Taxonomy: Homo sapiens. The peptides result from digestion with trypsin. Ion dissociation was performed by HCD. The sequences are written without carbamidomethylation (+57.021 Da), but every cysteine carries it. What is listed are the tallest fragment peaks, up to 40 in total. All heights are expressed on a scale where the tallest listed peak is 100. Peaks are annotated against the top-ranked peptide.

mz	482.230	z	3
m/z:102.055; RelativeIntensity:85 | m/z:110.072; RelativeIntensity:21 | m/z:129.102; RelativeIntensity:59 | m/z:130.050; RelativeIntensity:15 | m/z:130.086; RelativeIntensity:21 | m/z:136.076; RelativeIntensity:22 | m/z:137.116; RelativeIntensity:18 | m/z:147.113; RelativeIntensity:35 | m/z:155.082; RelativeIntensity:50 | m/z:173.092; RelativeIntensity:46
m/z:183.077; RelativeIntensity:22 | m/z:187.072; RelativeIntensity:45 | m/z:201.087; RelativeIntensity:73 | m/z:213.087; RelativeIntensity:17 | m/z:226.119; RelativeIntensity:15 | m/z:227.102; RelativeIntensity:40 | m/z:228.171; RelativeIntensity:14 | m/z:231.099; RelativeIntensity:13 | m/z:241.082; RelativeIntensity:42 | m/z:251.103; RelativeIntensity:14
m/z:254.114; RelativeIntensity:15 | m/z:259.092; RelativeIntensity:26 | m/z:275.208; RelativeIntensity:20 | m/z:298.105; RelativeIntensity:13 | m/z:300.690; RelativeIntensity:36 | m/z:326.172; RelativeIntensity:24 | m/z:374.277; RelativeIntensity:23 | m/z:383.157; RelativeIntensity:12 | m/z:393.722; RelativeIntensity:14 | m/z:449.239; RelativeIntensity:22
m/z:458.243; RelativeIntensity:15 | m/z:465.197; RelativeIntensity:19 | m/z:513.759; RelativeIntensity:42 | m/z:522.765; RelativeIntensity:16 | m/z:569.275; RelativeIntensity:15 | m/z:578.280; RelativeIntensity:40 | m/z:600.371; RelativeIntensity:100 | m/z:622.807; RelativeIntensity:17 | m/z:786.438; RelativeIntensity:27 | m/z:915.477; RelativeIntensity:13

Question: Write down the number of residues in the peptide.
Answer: Residues: 13.

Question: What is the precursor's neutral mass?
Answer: The calculation (m/z − 1.00728) × 3 returns 1443.668 Da.

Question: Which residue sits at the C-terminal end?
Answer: Lysine, K.

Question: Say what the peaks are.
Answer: 147.113 -> y1 +K, 275.208 -> y2 +K, 374.277 -> y3 +V, 600.371 -> y5 +PE, 300.690 -> y5++, 786.438 -> y7 +GE, 393.722 -> y7++, 915.477 -> y8 +E, 458.243 -> y8++, 522.765 -> y9++ +E, 622.807 -> y11++ +AE, 201.087 -> b2 +EA, 129.102 -> y1-H2O, 130.086 -> y1-NH3, 449.239 -> y8-H2O++, 513.759 -> y9-H2O++, 578.280 -> y10-H2O++, 183.077 -> b2-H2O, 254.114 -> b3-H2O, 383.157 -> b4-H2O, 102.055 -> a1, 173.092 -> a2, 187.072 -> internal EG, 227.102 -> internal EP, 228.171 -> internal VK, 231.099 -> internal EE-CO, 241.082 -> internal EE-H2O, 259.092 -> internal EE, 326.172 -> internal PEV

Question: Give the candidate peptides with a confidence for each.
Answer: EAAEEEGEPEVKK
Confidence: high, 99%

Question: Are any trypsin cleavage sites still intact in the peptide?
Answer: 1: after K12.

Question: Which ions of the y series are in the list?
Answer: y1, y2, y3, y5, y7, y8, y9 and y11.